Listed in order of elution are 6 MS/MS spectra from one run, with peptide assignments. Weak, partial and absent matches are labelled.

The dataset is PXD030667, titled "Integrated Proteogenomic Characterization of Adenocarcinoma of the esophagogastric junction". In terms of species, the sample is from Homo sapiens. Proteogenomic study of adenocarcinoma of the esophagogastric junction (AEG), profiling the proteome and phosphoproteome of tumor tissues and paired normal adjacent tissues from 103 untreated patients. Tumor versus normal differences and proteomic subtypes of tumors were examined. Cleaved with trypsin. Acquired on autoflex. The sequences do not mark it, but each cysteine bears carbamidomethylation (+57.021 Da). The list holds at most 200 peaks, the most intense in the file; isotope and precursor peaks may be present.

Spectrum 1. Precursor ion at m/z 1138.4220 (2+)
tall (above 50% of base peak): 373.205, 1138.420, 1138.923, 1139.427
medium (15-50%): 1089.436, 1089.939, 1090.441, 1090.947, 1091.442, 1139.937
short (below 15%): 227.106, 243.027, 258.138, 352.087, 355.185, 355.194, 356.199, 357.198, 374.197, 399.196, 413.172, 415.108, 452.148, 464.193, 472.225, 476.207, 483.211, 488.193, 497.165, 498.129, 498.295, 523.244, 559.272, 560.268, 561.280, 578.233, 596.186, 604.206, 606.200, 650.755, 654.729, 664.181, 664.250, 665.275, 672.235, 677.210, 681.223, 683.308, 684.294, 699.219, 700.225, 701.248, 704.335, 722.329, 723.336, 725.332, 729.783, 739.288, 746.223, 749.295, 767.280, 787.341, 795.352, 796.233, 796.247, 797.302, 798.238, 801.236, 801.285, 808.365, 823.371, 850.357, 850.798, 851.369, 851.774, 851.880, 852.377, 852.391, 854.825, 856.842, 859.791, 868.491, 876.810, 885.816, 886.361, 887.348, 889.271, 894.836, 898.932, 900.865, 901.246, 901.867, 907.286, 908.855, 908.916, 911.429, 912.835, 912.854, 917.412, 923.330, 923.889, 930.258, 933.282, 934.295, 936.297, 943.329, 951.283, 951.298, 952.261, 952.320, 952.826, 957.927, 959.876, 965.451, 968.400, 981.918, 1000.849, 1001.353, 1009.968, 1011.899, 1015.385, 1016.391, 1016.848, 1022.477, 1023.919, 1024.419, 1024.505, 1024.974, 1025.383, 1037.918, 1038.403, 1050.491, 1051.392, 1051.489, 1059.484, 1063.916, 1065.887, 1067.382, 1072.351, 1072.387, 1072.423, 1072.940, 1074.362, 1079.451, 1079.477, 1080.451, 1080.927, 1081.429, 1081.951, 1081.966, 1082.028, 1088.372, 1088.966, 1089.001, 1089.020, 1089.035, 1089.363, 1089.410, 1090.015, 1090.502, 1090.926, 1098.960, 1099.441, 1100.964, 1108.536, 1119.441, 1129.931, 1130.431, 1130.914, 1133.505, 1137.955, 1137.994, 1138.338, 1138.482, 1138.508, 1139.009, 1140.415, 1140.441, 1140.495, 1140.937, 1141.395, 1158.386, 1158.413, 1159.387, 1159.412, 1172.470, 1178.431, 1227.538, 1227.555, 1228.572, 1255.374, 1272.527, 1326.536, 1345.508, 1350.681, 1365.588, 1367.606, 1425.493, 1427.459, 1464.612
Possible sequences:
1) MDDDSYSHHS[+79.9663]GLEYADPEK (fairly high)
Ions assigned:
258.138,y2-H2O
355.194,y3-H2O
373.205,y3
559.272,y5
664.250,b12-H3PO4++
722.329,y6
723.336,y6 isotope
796.233,b7-H2O
856.842,y14++
951.298,b8
952.320,b16++
952.826,b16++ isotope
1000.849,b17++
1001.353,b17++ isotope
1015.385,y17++
1016.391,b18-H3PO4++
1023.919,y18-H3PO4++
1024.419,y18-H3PO4++ isotope
1088.372,b9
1089.436,parent-H3PO4++
1089.939,parent-H3PO4++ isotope
1090.441,parent-H3PO4++ 2nd isotope
1090.502,y10-H3PO4
1090.947,parent-H3PO4++ 3rd isotope
1138.420,parent++
1138.923,parent++ isotope
1139.427,parent++ 2nd isotope
1139.937,parent++ 3rd isotope
1227.555,y11-H3PO4
1255.374,b10

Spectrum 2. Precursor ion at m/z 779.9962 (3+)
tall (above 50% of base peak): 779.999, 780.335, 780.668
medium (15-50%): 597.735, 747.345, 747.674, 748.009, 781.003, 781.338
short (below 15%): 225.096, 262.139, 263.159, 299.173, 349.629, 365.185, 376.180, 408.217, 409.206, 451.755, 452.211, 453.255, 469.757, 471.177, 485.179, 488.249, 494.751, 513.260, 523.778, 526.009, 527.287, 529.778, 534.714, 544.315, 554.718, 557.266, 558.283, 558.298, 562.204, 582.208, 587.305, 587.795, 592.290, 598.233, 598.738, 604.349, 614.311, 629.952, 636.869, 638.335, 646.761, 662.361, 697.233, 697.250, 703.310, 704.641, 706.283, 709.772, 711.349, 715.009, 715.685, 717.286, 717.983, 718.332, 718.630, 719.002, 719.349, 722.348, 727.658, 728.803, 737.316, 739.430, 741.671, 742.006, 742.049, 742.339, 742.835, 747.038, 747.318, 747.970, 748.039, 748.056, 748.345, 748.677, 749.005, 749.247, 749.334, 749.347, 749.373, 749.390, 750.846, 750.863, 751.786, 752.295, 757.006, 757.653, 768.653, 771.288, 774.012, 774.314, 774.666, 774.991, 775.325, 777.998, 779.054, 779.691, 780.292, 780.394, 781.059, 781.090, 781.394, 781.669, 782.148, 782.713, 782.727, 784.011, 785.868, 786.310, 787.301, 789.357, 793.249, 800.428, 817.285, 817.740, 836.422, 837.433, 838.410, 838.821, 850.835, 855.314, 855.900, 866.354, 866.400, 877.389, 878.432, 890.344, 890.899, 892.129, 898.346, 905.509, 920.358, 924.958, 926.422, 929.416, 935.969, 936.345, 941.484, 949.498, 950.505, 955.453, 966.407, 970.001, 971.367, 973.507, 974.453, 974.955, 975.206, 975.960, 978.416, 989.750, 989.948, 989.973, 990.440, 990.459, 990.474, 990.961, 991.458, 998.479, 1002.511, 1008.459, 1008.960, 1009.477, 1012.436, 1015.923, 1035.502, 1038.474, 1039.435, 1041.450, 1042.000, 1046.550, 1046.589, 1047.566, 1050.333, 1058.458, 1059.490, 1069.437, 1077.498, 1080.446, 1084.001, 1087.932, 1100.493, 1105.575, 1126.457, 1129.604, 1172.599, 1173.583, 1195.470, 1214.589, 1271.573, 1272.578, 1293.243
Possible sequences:
1) SHS[+79.9663]PAHASNVGS[+79.9663]PLSSPLSSMK (low)
2) S[+79.9663]HSPAHASNVGS[+79.9663]PLSSPLSSMK (low)
Ions assigned for the first candidate:
225.096,b2
365.185,y3
452.211,y4
485.179,b9++
523.778,y10++
534.714,b10++
554.718,b11-NH3++
558.298,y11-H3PO4++
597.735,b12-H3PO4++
598.233,b12-H3PO4++ isotope
598.738,b12-H3PO4++ 2nd isotope
662.361,y6
697.250,b6
742.339,y14++
742.835,y14++ isotope
747.345,parent-H3PO4+++
747.674,parent-H3PO4+++ isotope
748.009,parent-H3PO4+++ 2nd isotope
748.345,parent-H3PO4+++ 3rd isotope
749.373,y7
751.786,b14++
752.295,b14++ isotope
774.012,parent-H2O+++
774.314,parent-NH3+++
779.999,parent+++
780.335,parent+++ isotope
780.668,parent+++ 2nd isotope
781.003,parent+++ 3rd isotope
785.868,y15++
786.310,b15-H2O++
836.422,y8
837.433,y8 isotope
838.821,b16++
855.314,b8
924.958,y19-H3PO4++
949.498,y9
978.416,b19-H2O++
1008.459,y20-H3PO4++
1008.960,y20-H3PO4++ isotope
1046.550,y10
1087.932,b21-NH3++
1172.599,y12-H3PO4

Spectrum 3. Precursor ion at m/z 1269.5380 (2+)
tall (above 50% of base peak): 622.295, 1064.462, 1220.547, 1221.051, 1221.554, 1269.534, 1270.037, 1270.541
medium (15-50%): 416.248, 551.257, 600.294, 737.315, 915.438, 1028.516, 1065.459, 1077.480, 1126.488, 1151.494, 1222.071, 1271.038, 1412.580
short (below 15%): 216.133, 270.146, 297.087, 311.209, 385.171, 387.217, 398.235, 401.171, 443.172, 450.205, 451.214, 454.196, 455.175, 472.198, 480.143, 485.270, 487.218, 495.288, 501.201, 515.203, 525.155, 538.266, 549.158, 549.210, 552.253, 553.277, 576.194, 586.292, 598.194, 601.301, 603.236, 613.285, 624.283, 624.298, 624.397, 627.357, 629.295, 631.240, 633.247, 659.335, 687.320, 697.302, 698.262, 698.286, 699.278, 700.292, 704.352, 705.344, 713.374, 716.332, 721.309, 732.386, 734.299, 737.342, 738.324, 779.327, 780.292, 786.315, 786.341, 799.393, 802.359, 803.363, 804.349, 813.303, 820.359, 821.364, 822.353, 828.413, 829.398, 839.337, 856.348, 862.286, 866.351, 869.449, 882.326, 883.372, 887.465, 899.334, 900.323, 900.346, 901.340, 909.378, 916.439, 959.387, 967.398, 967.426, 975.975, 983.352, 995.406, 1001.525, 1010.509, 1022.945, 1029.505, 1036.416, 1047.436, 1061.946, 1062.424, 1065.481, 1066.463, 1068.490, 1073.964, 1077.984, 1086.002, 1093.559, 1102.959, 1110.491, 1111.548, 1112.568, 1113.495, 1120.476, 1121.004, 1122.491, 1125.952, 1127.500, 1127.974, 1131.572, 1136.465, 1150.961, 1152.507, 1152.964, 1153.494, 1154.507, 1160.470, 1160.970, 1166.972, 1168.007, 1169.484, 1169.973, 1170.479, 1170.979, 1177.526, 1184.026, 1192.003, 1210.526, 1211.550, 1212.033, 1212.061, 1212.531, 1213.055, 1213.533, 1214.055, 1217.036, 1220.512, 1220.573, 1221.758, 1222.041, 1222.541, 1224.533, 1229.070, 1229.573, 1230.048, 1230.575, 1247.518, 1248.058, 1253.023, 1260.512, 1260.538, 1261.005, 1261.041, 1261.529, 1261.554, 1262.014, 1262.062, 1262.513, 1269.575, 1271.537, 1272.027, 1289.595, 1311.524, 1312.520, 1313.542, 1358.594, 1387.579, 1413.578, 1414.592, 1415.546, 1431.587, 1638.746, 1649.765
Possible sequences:
1) SLSKS[+79.9663]DSDLLTCSPTEDATMGSR (medium)
2) SLSKSDS[+79.9663]DLLTCSPTEDATMGSR (very low)
Ions assigned for the first candidate:
216.133,int(SK)
270.146,b3-H2O
398.235,b4-H2O
416.248,b4
443.172,int(PTED)
450.205,y4
485.270,b5-H3PO4
551.257,y5
600.294,b6-H3PO4
601.301,b6-H3PO4 isotope
622.295,y6
687.320,b7-H3PO4
698.286,b6
737.315,y7
737.342,b14-H3PO4++
738.324,y7 isotope
786.341,b14++
802.359,b8-H3PO4
803.363,b8-H3PO4 isotope
866.351,y8
882.326,b8-H2O
900.346,b8
915.438,b9-H3PO4
916.439,b9-H3PO4 isotope
967.426,y9
995.406,b9-H2O
1028.516,b10-H3PO4
1036.416,b19-NH3++
1047.436,y10-NH3
1064.462,y10
1065.459,y10 isotope
1066.463,y10 2nd isotope
1120.476,y21-H3PO4++
1125.952,y20++
1126.488,b10
1127.500,b10 isotope
1151.494,y11
1152.507,y11 isotope
1160.470,y21-H2O++
1160.970,y21-H2O++ isotope
1169.484,y21++
1210.526,b11-NH3
1217.036,y22-H2O++
1220.547,parent-H3PO4++
1221.051,parent-H3PO4++ isotope
1221.554,parent-H3PO4++ 2nd isotope
1260.538,parent-H2O++
1261.041,parent-H2O++ isotope
1269.534,parent++
1270.037,parent++ isotope
1270.541,parent++ 2nd isotope
1271.038,parent++ 3rd isotope
1289.595,b12-H3PO4
1311.524,y12
1312.520,y12 isotope
1387.579,b12
1412.580,y13
1413.578,y13 isotope
1414.592,y13 2nd isotope
1638.746,y15

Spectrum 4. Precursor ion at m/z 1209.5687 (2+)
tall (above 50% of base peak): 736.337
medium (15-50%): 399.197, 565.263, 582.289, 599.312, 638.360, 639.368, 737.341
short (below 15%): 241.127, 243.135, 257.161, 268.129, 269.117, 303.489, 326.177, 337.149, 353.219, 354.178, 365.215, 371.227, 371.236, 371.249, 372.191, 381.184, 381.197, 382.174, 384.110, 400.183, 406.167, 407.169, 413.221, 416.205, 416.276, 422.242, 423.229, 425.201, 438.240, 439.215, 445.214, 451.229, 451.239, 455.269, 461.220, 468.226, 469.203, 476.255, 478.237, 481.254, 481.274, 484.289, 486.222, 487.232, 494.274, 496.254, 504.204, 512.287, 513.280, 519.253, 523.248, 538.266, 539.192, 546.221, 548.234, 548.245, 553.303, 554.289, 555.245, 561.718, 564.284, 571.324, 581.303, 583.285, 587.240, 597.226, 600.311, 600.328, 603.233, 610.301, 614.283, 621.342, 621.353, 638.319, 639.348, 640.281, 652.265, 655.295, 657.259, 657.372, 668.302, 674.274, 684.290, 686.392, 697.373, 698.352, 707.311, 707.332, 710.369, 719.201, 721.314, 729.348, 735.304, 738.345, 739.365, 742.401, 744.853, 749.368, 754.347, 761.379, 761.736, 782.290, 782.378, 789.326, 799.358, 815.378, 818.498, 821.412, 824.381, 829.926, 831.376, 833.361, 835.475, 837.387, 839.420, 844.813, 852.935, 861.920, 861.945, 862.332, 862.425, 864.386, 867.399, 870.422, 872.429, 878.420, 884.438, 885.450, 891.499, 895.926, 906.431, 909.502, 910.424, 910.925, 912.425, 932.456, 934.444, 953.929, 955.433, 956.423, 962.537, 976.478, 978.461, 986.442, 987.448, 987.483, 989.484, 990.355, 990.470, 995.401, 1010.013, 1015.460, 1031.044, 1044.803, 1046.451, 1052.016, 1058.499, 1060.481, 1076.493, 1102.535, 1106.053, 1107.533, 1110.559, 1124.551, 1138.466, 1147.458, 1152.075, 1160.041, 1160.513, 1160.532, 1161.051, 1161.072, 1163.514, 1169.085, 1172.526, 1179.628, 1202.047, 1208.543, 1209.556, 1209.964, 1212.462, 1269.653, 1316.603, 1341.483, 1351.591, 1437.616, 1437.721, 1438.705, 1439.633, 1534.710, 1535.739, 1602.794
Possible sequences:
1) GNLNLSPTSPETM[+15.9949]AGPVPTS[+79.9663]PVR (fairly high)
Ions assigned:
257.161,a3
268.129,b3-NH3
371.236,y3
381.184,b4-H2O
382.174,b4-NH3
399.197,b4
484.289,a5
494.274,b5-H2O
512.287,b5
546.221,int(PETM[+15.9949]A)
581.303,b6-H2O
582.289,b6-NH3
599.312,b6
600.311,b6 isotope
638.360,y6-H3PO4
639.368,y6-H3PO4 isotope
736.337,y6
737.341,y6 isotope
738.345,y6 2nd isotope
878.420,y17-CH4SO++
884.438,b9
891.499,y9-H3PO4
910.424,y17++
910.925,y17++ isotope
932.456,y8
953.929,y18++
962.537,y10-H3PO4
989.484,y9
1058.499,y20-H2O++
1110.559,b11
1172.526,y22-NH3++
1437.616,y13
1534.710,y14

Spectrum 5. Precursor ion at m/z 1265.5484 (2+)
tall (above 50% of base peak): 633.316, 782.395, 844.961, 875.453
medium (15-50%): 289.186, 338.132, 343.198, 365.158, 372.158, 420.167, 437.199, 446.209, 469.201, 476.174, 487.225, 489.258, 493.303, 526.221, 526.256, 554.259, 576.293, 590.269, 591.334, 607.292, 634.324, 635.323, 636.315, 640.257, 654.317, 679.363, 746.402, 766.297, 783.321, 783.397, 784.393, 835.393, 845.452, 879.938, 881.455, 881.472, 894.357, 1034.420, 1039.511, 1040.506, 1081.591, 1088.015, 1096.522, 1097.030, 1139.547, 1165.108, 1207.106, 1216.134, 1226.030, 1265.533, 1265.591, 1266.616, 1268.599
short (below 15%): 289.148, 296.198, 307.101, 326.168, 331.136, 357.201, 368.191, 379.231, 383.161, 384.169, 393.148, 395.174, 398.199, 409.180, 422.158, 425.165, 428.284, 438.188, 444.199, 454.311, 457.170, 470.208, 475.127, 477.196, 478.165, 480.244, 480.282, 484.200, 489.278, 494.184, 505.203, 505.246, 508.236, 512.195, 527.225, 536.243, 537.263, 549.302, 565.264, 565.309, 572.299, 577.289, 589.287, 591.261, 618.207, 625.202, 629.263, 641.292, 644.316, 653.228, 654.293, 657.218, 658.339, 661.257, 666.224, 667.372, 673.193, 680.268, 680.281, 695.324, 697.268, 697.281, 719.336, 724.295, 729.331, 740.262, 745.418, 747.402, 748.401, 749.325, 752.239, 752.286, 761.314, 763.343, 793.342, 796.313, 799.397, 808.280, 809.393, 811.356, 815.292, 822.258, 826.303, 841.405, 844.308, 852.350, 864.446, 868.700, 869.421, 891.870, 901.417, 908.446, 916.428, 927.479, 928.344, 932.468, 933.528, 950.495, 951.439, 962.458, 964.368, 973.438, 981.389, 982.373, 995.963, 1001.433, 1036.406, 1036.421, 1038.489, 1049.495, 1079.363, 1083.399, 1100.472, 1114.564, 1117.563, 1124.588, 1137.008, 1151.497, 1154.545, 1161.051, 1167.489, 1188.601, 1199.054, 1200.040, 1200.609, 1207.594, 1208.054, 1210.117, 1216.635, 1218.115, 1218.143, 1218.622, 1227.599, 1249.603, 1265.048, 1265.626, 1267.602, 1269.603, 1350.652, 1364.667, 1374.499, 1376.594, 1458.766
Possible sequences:
1) [-17.0265]-QEPSSQGS[+79.9663]QSALQTYELGSENVK (medium)
2) [-17.0265]-QEPSS[+79.9663]QGSQSALQTYELGSENVK (very low)
3) [-17.0265]-QEPSSQGSQS[+79.9663]ALQTYELGSENVK (very low)
Ions assigned for the first candidate:
338.132,b3
343.198,y3-NH3
425.165,b4
484.200,a5
489.258,y4
494.184,b5-H2O
512.195,b5
576.293,y5
633.316,y6
634.324,y6 isotope
635.323,y6 2nd isotope
640.257,b6
697.268,b7
746.402,y7
747.402,y7 isotope
748.401,y7 2nd isotope
766.297,b8-H3PO4
875.453,y8
894.357,b9-H3PO4
981.389,b10-H3PO4
1001.433,y18-NH3++
1038.489,y9
1079.363,b10
1096.522,y21-H3PO4++
1097.030,y21-H3PO4++ isotope
1137.008,y21-NH3++
1139.547,y10
1161.051,y22-H3PO4++
1249.603,y11-H2O
1267.602,y11
1374.499,b13-NH3

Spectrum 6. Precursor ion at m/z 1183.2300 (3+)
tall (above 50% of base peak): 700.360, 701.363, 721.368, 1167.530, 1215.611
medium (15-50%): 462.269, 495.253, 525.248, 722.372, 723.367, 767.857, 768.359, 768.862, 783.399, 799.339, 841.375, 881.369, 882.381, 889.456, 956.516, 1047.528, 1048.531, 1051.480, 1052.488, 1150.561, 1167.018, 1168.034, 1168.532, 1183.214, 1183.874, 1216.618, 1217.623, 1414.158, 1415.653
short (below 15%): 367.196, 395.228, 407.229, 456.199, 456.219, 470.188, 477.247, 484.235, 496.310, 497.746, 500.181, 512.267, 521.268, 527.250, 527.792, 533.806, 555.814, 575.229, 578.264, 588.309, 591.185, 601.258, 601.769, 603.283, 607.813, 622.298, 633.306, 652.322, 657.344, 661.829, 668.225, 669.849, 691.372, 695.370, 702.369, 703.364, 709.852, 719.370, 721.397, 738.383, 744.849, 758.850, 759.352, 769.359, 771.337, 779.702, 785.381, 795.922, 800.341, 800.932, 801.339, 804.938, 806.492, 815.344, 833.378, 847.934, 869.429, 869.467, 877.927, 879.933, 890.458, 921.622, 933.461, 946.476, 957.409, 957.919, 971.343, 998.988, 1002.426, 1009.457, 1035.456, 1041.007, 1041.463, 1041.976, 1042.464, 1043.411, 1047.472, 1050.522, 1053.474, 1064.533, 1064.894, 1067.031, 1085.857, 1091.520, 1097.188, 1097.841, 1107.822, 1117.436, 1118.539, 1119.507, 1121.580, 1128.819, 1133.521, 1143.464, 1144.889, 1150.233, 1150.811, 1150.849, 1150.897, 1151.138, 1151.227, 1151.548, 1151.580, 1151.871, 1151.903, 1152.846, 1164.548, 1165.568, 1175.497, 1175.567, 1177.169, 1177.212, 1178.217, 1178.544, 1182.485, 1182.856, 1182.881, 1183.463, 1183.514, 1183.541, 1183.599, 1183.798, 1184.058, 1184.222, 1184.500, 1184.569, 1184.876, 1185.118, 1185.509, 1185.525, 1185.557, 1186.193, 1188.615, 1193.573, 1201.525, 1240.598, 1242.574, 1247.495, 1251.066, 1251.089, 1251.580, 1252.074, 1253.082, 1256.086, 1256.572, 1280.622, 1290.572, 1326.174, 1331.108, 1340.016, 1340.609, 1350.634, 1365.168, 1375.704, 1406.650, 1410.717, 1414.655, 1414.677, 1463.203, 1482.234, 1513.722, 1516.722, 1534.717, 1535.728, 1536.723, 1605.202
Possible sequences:
1) GAMPPAPVPAGTPAPPGPATMM[+15.9949]PDGTLGLT[+79.9663]PPTTER (low)
2) GAMPPAPVPAGTPAPPGPATM[+15.9949]MPDGTLGLT[+79.9663]PPTTER (low)
Ions assigned for the first candidate:
367.196,int(TPAP)
462.269,int(PPAPV)
477.247,y9-H3PO4++
484.235,int(PDGTL)
495.253,int(PAGTPA)
521.268,int(PPGPAT)
525.248,b6
622.298,b7
633.306,y11++
661.829,y12++
700.360,y6
701.363,y6 isotope
702.369,y6 2nd isotope
721.368,b8
722.372,b8 isotope
758.850,y14-H2O++
759.352,y14-NH3++
767.857,y14++
768.359,y14++ isotope
768.862,y14++ 2nd isotope
769.359,y14++ 3rd isotope
783.399,y7-H3PO4
841.375,y15++
881.369,y7
889.456,b10
890.458,b10 isotope
946.476,b11
957.409,y17++
957.919,y17++ isotope
1041.463,y19++
1047.528,b12
1048.531,b12 isotope
1051.480,y9
1052.488,y9 isotope
1150.561,parent-H3PO4+++
1150.897,parent-H3PO4+++ isotope
1151.227,parent-H3PO4+++ 2nd isotope
1164.548,y10
1167.018,y22++
1177.212,parent-H2O+++
1183.214,parent+++
1183.541,parent+++ isotope
1183.874,parent+++ 2nd isotope
1215.611,b14
1216.618,b14 isotope
1217.623,b14 2nd isotope
1242.574,y24-NH3++
1251.066,y24++
1365.168,y28-H3PO4++
1414.158,y28++
1414.655,y28++ isotope
1414.677,y29-H3PO4++
1463.203,y30-H3PO4++
1534.717,y14
1535.728,y14 isotope
1536.723,y14 2nd isotope